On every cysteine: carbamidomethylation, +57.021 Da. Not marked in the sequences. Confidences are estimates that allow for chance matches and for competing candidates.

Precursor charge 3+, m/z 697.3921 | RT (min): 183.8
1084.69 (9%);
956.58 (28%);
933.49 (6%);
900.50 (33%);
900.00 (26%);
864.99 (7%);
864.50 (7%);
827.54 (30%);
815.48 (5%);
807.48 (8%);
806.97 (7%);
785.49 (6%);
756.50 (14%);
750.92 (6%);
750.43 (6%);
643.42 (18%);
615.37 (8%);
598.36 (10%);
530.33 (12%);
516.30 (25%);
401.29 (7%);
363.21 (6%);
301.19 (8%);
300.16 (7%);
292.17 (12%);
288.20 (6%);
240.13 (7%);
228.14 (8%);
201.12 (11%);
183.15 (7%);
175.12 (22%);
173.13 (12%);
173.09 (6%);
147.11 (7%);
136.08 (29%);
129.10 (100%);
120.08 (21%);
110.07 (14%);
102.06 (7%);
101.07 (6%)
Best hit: YKADLATDQKEALLELLR
ID confidence: high, 99%
Other possibilities: none found
PTMs: none
Formula: C93H156N24O30
Monoisotopic mass: 2089.1419 Da
Precursor error: +6.0 ppm
From protein: Bystin (BYSL, Q13895)
Taxon: Homo sapiens
Interpreted peaks: 101.07 imm Q | 102.06 imm E | 136.08 imm Y | 173.09 internal AT | 175.12 y1 | 288.20 y2 | 292.17 b2 | 300.16 internal ADL | 363.21 b3 | 401.29 y3 | 530.33 y4 | 598.36 y10-NH3^2+ | 643.42 y5 | 750.43 y13^2+ | 756.50 y6 | 806.97 y14^2+ | 807.48 y14^2+ M+1 | 827.54 y7 | 864.50 y15^2+ | 900.00 y16^2+ | 900.50 y16^2+ M+1 | 956.58 y8 | 1084.69 y9

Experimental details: Derived from Homo sapiens. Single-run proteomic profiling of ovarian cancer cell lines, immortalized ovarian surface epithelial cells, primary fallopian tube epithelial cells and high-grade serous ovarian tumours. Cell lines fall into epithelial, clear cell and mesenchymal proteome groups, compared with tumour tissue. Recorded for this sample: material: cell line; strain: IOSE397. Proteins were digested with trypsin. Fragmentation mode: HCD.